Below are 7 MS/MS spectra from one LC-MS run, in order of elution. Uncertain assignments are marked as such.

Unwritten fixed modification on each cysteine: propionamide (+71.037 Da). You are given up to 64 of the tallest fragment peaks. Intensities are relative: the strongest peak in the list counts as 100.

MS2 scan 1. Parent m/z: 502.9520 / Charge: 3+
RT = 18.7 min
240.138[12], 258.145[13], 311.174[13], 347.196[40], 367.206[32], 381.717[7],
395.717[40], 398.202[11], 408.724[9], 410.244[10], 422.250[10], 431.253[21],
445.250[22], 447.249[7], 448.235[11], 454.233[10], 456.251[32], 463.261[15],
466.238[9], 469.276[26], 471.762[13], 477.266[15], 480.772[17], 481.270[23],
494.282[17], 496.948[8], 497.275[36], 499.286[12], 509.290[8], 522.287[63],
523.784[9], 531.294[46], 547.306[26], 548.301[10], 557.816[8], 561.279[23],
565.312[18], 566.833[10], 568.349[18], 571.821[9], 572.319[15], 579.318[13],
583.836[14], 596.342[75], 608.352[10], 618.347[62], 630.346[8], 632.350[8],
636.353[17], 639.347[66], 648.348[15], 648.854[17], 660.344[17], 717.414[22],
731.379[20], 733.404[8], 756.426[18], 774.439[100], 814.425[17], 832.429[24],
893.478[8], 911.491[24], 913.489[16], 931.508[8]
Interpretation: TKE(-18.01)GVVHGVATVAEK (confidence 60%); T(-18.01)KEGVVHGVATVAEK (confidence 25%)
The doubt is over which residue is modified.
Measured neutral mass: 1505.834 Da
Identified fragments, taking the likeliest candidate: 347.196 = y3 +AEK, 547.306 = y5 +TV, 618.347 = y6 +A, 717.414 = y7 +V, 774.439 = y8 +G, 911.491 = y9 +H, 456.251 = y9++, 583.836 = y12++ +GVV, 639.347 = y13++ +E(-18.01), 398.202 = b4, 497.275 = b5 +V, 596.342 = b6 +V, 733.404 = b7 +H, 367.206 = b7++, 395.717 = b8++ +G, 445.250 = b9++ +V, 480.772 = b10++ +A, 531.294 = b11++ +T, 258.145 = y2-H2O, 756.426 = y8-H2O, 893.478 = y9-H2O, 447.249 = y9-H2O++, 630.346 = y13-H2O++, 240.138 = b5-H2O++, 579.318 = b6-NH3, 471.762 = b10-H2O++, 522.287 = b11-H2O++, 571.821 = b12-H2O++, 572.319 = b12-NH3++, 469.276 = a5, 568.349 = a6, 496.948 = precursor-H2O+++

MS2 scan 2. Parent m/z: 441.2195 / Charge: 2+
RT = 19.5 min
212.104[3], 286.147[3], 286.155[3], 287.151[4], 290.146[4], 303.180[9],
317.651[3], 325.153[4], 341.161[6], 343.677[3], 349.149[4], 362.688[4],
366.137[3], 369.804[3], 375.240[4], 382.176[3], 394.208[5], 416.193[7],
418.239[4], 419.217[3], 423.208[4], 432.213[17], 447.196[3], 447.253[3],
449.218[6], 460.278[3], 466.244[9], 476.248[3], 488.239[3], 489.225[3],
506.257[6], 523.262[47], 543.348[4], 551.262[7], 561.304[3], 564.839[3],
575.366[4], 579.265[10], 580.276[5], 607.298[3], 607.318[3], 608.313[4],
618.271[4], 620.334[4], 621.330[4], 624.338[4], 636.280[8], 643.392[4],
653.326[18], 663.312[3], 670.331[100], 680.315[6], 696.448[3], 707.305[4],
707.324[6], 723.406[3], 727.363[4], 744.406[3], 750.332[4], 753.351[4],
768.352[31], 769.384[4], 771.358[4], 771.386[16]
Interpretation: QT(-18.01)FGYGAR (confidence 50%)
Measured neutral mass: 880.424 Da
Identified fragments: 303.180 = y3 +GAR, 466.244 = y4 +Y, 523.262 = y5 +G, 670.331 = y6 +F, 212.104 = b2 +QT(-18.01), 416.193 = b4 +FG, 579.265 = b5 +Y, 636.280 = b6 +G, 707.324 = b7 +A, 286.155 = y3-NH3, 449.218 = y4-NH3, 341.161 = b3-H2O, 618.271 = b6-H2O, 551.262 = a5, 432.213 = precursor-H2O++

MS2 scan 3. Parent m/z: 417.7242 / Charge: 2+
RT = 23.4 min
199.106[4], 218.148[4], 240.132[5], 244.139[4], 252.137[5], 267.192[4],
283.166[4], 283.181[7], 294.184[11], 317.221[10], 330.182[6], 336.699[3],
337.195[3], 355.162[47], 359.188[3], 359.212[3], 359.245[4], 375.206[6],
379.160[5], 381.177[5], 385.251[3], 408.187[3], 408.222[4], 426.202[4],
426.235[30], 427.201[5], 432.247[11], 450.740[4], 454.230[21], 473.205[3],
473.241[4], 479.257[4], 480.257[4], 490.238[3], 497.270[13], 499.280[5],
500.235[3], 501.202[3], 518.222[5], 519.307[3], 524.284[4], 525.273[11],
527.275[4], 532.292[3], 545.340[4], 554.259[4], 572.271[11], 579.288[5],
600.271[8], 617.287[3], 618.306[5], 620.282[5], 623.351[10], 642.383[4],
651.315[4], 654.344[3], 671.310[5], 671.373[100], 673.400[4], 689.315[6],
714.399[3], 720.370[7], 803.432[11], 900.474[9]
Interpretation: YGS(-18.01)LDVAK (confidence 85%)
Molecular formula: C38H59N9O12
Matched intensity: 38%
Measured neutral mass: 833.434 Da
Identified fragments: 218.148 = y2 +AK, 317.221 = y3 +V, 432.247 = y4 +D, 545.340 = y5 +L, 671.373 = y7 +GS(-18.01), 518.222 = b5, 617.287 = b6 +V, 654.344 = y7-NH3, 240.132 = internal GS(-18.01)L, 355.162 = internal GS(-18.01)LD

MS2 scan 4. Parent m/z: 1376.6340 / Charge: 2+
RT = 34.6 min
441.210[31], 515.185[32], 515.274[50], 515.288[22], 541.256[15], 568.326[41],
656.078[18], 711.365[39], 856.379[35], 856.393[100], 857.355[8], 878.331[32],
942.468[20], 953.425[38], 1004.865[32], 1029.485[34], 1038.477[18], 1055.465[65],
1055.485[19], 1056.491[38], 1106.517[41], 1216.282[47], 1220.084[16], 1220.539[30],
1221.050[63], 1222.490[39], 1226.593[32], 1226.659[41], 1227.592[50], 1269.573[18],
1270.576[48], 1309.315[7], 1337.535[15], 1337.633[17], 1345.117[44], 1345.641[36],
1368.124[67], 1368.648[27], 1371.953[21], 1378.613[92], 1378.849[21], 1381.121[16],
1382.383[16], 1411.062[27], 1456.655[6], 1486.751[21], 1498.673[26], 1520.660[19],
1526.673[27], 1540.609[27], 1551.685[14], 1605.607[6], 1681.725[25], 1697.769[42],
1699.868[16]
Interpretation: AAATPEPAM(+15.99)AQPDSTAPEGATGQAPPSSK (confidence 35%)
Measured neutral mass: 2751.253 Da
Identified fragments: 515.288 = y5, 1226.593 = y13, 1697.769 = y18, 1106.517 = y23++, 541.256 = b6, 856.393 = b9 +PAM(+15.99), 1055.485 = b11 +AQ, 1526.673 = b16, 1498.673 = a16, 1368.124 = precursor-NH3++

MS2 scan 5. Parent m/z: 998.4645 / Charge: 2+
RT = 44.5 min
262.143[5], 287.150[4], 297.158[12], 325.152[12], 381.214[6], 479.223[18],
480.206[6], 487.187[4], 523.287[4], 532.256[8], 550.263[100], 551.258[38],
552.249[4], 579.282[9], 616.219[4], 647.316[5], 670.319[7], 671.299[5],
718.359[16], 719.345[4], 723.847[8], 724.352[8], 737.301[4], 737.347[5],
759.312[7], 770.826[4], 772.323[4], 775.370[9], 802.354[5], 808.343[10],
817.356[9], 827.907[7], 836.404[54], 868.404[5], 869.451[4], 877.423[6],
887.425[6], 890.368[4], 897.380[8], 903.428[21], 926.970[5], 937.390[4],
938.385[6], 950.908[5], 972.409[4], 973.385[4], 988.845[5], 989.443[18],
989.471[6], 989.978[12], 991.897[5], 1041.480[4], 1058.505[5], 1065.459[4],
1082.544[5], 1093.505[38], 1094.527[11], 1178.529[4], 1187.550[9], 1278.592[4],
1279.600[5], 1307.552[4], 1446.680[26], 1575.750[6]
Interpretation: ALNSTNSELQEAGEACMR selected as M+1 (confidence 80%)
Measured neutral mass: 1994.914 Da (M+1 peak)
Identified fragments: 480.206 = y3 +CMR, 737.301 = y6 +GEA, 808.343 = y7 +A, 937.390 = y8 +E, 1065.459 = y9 +Q, 1178.529 = y10 +L, 1307.552 = y11 +E, 817.356 = b8, 1058.505 = b10 +LQ, 1187.550 = b11 +E, 897.380 = y16-NH3++, 670.319 = b7-H2O, 671.299 = b7-NH3, 1041.480 = b10-NH3, 989.443 = precursor-NH3++

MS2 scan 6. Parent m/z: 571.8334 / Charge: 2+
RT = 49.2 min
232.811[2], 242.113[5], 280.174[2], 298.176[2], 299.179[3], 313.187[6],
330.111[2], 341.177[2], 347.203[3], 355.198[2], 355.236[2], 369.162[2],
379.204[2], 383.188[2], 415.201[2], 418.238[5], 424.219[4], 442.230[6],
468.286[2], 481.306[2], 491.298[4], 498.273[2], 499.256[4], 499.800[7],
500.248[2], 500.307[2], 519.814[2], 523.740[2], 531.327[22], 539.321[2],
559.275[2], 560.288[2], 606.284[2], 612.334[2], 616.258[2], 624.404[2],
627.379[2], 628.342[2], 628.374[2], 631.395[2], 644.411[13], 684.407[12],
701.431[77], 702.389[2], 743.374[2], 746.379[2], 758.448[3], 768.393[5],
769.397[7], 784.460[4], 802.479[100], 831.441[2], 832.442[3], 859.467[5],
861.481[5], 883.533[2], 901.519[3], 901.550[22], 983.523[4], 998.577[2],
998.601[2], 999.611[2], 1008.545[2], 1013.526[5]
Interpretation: SGPVTGLLATAR (confidence 99%)
Molecular formula: C49H87N15O16
Matched intensity: 76%
Measured neutral mass: 1141.652 Da
Cleavage: one end was not made by the enzyme
Identified fragments: 347.203 = y3 +TAR, 418.238 = y4 +A, 531.327 = y5 +L, 644.411 = y6 +L, 701.431 = y7 +G, 802.479 = y8 +T, 901.550 = y9 +V, 998.601 = y10 +P, 499.800 = y10++, 242.113 = b3 +SGP, 341.177 = b4 +V, 442.230 = b5 +T, 499.256 = b6 +G, 612.334 = b7 +L, 627.379 = y6-NH3, 684.407 = y7-NH3, 784.460 = y8-H2O, 883.533 = y9-H2O, 491.298 = y10-NH3++, 424.219 = b5-H2O, 313.187 = a4, 298.176 = internal PVT, 355.198 = internal GPVT, 355.236 = internal GLLA, 999.611 = y10 M+1

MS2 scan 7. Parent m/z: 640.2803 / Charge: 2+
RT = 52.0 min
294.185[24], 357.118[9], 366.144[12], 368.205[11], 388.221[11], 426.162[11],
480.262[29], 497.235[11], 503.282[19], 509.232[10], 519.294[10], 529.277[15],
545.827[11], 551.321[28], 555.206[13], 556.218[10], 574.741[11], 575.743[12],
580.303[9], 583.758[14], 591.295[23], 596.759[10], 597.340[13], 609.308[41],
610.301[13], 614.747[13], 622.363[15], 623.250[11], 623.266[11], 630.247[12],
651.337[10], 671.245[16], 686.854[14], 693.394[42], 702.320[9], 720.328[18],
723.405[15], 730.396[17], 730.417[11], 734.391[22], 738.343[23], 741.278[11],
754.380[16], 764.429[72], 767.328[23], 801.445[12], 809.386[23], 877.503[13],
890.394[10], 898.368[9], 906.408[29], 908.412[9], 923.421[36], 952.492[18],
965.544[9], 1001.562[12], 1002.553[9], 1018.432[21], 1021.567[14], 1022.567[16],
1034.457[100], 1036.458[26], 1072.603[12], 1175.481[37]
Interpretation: NMQ(-17.03)NAEEWFK (confidence 45%); N(-17.03)MQNAEEWFK (confidence 25%)
The doubt is over which residue is modified.
Measured neutral mass: 1278.546 Da
Identified fragments, taking the likeliest candidate: 294.185 = y2 +FK, 480.262 = y3 +W, 609.308 = y4 +E, 738.343 = y5 +E, 809.386 = y6 +A, 923.421 = y7 +N, 1034.457 = y8 +Q(-17.03), 357.118 = b3 +NMQ(-17.03), 671.245 = b6 +NAE, 591.295 = y4-H2O, 720.328 = y5-H2O, 906.408 = y7-NH3, 574.741 = y9-NH3++, 426.162 = internal Q(-17.03)NAE

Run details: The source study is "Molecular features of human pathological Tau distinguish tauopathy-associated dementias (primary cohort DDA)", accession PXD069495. organism=Homo sapiens. Sample conditions: material: cerebral cortex; clinical group: chronic traumatic encephalopathy; extract: sarkosyl-insoluble fraction. Enzyme: trypsin. Spectra from timsTOF Pro.